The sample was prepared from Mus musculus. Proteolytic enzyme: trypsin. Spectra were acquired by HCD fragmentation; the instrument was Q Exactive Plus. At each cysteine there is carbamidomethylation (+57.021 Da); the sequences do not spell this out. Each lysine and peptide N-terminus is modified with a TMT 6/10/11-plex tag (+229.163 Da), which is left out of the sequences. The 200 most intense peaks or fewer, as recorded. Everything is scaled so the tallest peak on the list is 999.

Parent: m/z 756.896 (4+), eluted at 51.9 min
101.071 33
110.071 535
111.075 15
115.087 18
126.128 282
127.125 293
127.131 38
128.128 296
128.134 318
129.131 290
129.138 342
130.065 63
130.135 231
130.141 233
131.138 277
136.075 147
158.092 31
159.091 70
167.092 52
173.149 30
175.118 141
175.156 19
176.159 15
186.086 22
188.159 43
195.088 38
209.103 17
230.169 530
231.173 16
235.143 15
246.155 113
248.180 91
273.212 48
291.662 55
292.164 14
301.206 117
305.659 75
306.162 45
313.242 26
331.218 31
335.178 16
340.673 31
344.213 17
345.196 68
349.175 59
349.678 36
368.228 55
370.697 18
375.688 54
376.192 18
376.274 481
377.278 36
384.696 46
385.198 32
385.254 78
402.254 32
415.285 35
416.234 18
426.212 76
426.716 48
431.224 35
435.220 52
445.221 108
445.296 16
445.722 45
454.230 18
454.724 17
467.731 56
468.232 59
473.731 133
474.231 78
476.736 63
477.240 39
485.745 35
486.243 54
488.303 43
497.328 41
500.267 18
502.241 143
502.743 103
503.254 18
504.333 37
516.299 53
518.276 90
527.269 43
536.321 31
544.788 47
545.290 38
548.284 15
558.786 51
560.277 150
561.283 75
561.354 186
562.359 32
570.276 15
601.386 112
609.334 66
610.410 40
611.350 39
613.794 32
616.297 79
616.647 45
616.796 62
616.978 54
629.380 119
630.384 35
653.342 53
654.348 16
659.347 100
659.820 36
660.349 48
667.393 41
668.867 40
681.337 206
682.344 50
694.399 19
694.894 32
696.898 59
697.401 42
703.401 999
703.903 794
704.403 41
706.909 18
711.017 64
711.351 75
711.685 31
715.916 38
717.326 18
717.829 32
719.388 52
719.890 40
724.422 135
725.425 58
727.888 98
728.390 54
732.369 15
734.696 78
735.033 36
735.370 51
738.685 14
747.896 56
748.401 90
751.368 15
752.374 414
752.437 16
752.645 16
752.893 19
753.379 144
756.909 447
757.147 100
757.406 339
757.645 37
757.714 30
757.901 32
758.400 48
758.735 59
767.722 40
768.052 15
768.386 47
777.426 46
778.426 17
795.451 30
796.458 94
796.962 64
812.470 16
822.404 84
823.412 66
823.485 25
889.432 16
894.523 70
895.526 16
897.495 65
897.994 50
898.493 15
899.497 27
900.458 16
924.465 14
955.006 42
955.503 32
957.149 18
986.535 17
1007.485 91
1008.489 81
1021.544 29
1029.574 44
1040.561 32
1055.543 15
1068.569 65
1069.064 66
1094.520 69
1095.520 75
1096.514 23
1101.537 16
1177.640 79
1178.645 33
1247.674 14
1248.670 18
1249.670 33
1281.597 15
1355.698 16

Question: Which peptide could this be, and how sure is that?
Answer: NSSYAHGGLDSN[Deamidated]GKPADAVYGQK
Confidence: confident, 98%

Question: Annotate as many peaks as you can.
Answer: 376.274 [y1], 504.333 [y2], 561.354 [y3], 724.422 [y4], 823.485 [y5], 894.523 [y6], 1177.640 [y9], 796.458 [y11++], 897.495 [y13++], 955.006 [y14++], 1068.569 [y17++], 344.213 [b1], 518.276 [b3], 681.337 [b4], 752.374 [b5], 889.432 [b6], 445.221 [b6++], 473.731 [b7++], 502.241 [b8++], 558.786 [b9++], 616.297 [b10++], 659.820 [b11++], 717.326 [b12++], 924.465 [b14++], 616.647 [b14+++], 711.017 [b17+++], 1101.537 [b18++], 734.696 [b18+++], 767.722 [b19+++], 500.267 [b3-H2O], 653.342 [a4], 752.645 [precursor-NH3++++], 454.230 [internal PADAV], 101.071 [imm(Q)], 110.071 [imm(H)], 136.075 [imm(Y)], 230.169 [tag ion], 126.128 [reporter ion], 127.125 [reporter ion], 127.131 [reporter ion], 128.128 [reporter ion], 128.134 [reporter ion], 129.131 [reporter ion], 129.138 [reporter ion], 130.135 [reporter ion], 130.141 [reporter ion], 131.138 [reporter ion], 111.075 [imm(H) iso1], 231.173 [tag ion iso1], 377.278 [y1 iso1], 445.722 [b6++ iso1], 474.231 [b7++ iso1], 502.743 [b8++ iso1], 562.359 [y3 iso1], 616.796 [b10++ iso1], 616.978 [b14+++ iso1], 654.348 [a4 iso1], 682.344 [b4 iso1], 711.351 [b17+++ iso1], 711.685 [b17+++ iso2], 725.425 [y4 iso1], 735.033 [b18+++ iso1], 735.370 [b18+++ iso2], 752.893 [precursor-NH3++++ iso1], 768.052 [b19+++ iso1], 796.962 [y11++ iso1], 895.526 [y6 iso1], 897.994 [y13++ iso1], 898.493 [y13++ iso2], 955.503 [y14++ iso1], 1069.064 [y17++ iso1], 1178.645 [y9 iso1]

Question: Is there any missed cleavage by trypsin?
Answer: There are none.